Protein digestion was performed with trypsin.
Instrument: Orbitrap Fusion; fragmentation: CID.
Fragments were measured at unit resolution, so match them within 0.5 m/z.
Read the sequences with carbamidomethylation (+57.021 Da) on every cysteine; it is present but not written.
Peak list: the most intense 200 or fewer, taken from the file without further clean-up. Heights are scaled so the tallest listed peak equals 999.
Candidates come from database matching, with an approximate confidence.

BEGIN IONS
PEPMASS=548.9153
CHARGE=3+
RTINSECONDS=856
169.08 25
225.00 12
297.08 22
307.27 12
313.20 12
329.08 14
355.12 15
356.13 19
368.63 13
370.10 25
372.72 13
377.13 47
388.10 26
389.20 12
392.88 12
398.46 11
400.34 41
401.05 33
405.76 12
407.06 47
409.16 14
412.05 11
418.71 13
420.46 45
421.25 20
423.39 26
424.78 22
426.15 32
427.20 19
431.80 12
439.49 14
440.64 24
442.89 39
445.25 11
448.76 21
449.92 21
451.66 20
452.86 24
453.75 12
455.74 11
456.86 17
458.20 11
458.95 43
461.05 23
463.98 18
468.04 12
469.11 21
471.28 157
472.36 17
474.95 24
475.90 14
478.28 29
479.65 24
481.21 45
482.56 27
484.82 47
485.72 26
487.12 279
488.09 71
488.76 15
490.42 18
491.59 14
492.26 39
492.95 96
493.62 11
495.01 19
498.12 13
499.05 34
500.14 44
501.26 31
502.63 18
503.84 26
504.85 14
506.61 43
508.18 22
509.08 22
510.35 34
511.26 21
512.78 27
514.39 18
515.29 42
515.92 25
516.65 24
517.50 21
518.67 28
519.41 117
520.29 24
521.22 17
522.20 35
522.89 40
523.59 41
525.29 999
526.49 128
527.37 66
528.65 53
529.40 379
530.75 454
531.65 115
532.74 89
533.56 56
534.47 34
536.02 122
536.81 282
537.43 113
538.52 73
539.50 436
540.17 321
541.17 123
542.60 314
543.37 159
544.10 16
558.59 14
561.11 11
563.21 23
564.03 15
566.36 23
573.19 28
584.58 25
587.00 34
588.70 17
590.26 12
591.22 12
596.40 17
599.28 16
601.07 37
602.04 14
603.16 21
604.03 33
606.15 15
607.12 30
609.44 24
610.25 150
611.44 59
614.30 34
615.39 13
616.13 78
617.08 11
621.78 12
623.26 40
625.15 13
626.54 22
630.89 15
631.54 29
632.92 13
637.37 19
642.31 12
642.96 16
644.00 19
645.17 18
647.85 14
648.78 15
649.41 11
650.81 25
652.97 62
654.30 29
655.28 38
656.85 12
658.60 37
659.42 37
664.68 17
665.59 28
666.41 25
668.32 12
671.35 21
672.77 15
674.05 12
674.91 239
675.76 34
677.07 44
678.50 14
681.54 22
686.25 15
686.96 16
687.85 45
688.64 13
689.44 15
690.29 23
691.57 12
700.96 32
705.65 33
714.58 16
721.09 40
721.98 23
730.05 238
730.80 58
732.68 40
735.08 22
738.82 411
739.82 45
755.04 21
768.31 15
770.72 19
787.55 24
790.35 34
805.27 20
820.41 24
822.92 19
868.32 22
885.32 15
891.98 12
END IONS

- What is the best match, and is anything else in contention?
  APQEFMTSHSEAGSR(+10.01)
Match confidence: 99%

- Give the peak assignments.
  - 525.29: y14 3+
- 738.82: y13 2+
- 529.40: y5
- 536.81: y10 2+
- 674.91: y12 2+
- 730.05: y13-H2O 2+
- 471.28: y9 2+
- 610.25: y11 2+
- 492.95: y13 3+
- 426.15: b4
- 573.19: b5
- 169.08: b2
- 297.08: b3
- 805.27: b7

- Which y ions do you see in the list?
  y5, y9, y10, y11, y12, y13 and y14.